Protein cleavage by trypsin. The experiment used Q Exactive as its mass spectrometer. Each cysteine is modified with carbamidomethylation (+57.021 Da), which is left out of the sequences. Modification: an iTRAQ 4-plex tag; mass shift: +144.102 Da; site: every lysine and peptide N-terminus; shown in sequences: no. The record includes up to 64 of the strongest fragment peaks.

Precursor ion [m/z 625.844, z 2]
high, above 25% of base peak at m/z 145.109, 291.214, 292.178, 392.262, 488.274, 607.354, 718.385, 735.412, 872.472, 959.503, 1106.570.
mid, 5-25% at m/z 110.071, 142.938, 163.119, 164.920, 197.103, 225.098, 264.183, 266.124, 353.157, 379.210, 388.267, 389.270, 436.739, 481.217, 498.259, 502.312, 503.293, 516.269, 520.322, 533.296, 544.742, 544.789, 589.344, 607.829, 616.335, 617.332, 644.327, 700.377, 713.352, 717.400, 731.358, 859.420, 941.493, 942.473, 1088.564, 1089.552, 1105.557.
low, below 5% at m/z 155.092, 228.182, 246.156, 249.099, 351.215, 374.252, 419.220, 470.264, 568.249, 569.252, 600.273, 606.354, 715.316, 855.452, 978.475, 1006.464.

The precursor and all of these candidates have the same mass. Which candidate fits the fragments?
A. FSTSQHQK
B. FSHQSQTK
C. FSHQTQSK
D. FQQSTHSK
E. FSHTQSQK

Answer B: FSHQSQTK. Count the b and y ions that match: 6 for A, 14 for B, 10 for C, 3 for D and 8 for E.

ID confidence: 90%
Marked peaks: 607.354 y4; 959.503 y7; 392.262 y2; 735.412 y5; 145.109 tag ion; 291.214 y1; 488.274 a3; 718.385 y5-NH3; 872.472 y6; 292.178 b1; 516.269 b3; 644.327 b4; 717.400 y5-H2O; 617.332 parent-NH3++; 379.210 b2; 225.098 internal SH; 520.322 y3; 503.293 y3-NH3; 110.071 imm H; 264.183 a1; 266.124 internal HQ; 498.259 b3-H2O; 616.335 a4; 353.157 internal SHQ; 941.493 y7-H2O; 436.739 y6++; 502.312 y3-H2O; 589.344 y4-H2O; 713.352 b5-H2O; 197.103 internal SH-CO; 481.217 internal HQSQ; 859.420 b6; 731.358 b5; 855.452 y6-NH3; 374.252 y2-H2O; 351.215 a2